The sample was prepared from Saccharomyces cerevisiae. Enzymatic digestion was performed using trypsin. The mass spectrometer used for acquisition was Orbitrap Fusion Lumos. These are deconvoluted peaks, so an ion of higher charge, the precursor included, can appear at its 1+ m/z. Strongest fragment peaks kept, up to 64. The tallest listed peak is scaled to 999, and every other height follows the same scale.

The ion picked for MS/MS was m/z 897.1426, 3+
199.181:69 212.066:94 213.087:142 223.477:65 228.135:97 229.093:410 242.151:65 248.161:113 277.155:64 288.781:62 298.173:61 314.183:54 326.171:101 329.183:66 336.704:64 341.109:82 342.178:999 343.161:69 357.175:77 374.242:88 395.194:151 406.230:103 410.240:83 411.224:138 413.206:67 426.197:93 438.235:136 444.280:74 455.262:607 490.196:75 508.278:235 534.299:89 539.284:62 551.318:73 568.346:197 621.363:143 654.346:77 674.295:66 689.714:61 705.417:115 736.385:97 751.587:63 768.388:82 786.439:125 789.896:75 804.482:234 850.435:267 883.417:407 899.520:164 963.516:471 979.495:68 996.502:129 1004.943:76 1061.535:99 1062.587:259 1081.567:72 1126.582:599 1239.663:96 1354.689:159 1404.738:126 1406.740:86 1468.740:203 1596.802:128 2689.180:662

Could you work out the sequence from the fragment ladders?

A precursor at m/z 897.1426 with charge 3+ means a neutral mass of 2688.406 Da.

The y series goes from the C-terminus, and its starting value is water plus a proton (19.018):
y2 248.161: +229.143 = a gap consistent with K + T
y4 508.278: +260.117 = a gap consistent with L/I + M(+15.99), or P + Y
y5 621.363: +113.085 = L/I
y6 736.385: +115.022 = D
y7 850.435: +114.050 = N
y8 963.516: +113.081 = L/I
y9 1126.582: +163.066 = Y
y10 1239.663: +113.081 = L/I
y11 1354.689: +115.026 = D
y12 1468.740: +114.051 = N
y13 1596.802: +128.062 = Q
Subtract the last y ion from the whole peptide (MH+): 1092.61 = a gap (residues unknown)

b ladder as read from the N-terminus, with a proton (1.007) as the base:
b2 229.093: +228.086 = a gap consistent with M + P, or N + N
b3 342.178: +113.085 = L/I
b4 455.262: +113.084 = L/I
b5 568.346: +113.084 = L/I

From b 568.346, y 1596.802 and the neutral mass: 525.27 = a gap (residues unknown)

These steps get as far as [228.086 Da]LLL[525.27 Da]QNDLYLNDL[260.117 Da][229.143 Da], leaving the gaps open. Any L could be I.

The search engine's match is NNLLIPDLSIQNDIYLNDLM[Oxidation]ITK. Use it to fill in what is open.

The gap of 228.086 is NN, calculated 228.086.
The gap of 525.27 is PDLSI, calculated 525.280.
The gap of 260.117 is M[Oxidation]I, calculated 260.119.
The gap of 229.143 is TK, calculated 229.143.
The peptide's calculated mass is 2688.404 Da.

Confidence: confident, 98%
Assigned peaks: 248.161: y2+, 508.278: y4+, 621.363: y5+, 736.385: y6+, 850.435: y7+, 963.516: y8+, 1126.582: y9+, 1239.663: y10+, 1354.689: y11+, 1468.740: y12+, 1596.802: y13+, 1061.535: y18++, 229.093: b2+, 342.178: b3+, 455.262: b4+, 568.346: b5+, 444.280: y4-CH4SO+, 786.439: y7-CH4SO+, 899.520: y8-CH4SO+, 1062.587: y9-CH4SO+, 1404.738: y12-CH4SO+, 789.896: y13-H2O++, 212.066: b2-NH3+, 438.235: b4-NH3+, 551.318: b5-NH3+, 314.183: a3+, 213.087: internal PD, 228.135: internal NL, 242.151: internal IQ, 277.155: internal IY, 326.171: internal IPD, 329.183: internal SIQ, 343.161: internal NDI, 413.206: internal PDLS, 490.196: internal NDLM[Oxidation], 654.346: internal PDLSIQ